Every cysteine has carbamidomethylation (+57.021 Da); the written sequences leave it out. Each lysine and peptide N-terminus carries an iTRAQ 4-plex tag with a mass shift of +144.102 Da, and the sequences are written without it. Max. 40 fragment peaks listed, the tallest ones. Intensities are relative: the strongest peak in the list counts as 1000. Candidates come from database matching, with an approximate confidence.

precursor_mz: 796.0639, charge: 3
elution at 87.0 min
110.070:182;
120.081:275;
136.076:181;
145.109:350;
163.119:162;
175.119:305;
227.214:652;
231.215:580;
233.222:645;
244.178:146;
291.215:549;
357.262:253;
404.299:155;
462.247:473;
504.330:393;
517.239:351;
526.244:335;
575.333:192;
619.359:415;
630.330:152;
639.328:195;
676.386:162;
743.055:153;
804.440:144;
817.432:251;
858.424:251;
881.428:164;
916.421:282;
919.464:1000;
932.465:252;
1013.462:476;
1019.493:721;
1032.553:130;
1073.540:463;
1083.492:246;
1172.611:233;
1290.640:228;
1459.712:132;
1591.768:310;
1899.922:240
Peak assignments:
ion	m/z
y1	175.119
y4	526.244
y5	639.328
y7	881.428
y9	1083.492
b1	244.178
b2	357.262
b3	504.330
b4	619.359
b5	676.386
b6	804.440
b7	919.464
b8	1032.553
y4-CH4SO	462.247
y5-CH4SO	575.333
y7-CH4SO	817.432
y8-CH4SO	932.465
y9-CH4SO	1019.493
y12-CH4SO	1290.640
b10-H2O	1172.611
Imm-F	120.081
whole tag	145.109
Suggested sequence: VLFN[Deamidated]GQDLGTLSDNQIGFM[Oxidation]R [confident, 99%]
PTMs: deamidation on N4 and oxidation on M19
Intensity explained: 54%
Bond coverage: 13 of 19
Observed mass: 2385.170 Da

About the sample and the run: The sample material stems from Neisseria gonorrhoeae. Cells grown 20 h on GC agar, lysed in urea/SDS with sonication, reduced, alkylated, acetone-precipitated, trypsin-digested, iTRAQ 4plex labelled and pooled; high-pH RP fractionation into 12 fractions; nano-LC C18 on Q Exactive. Recorded for this sample: material: cells; medium: GC agar; time: 20 h growth; extract: whole-cell lysate, tryptic peptides; itraq channels: reference strain ATCC 49226 (114) and three cephalosporin-resistant clinical isolates (115, 116, 117). Proteolysis was carried out with trypsin. The instrument was Q Exactive.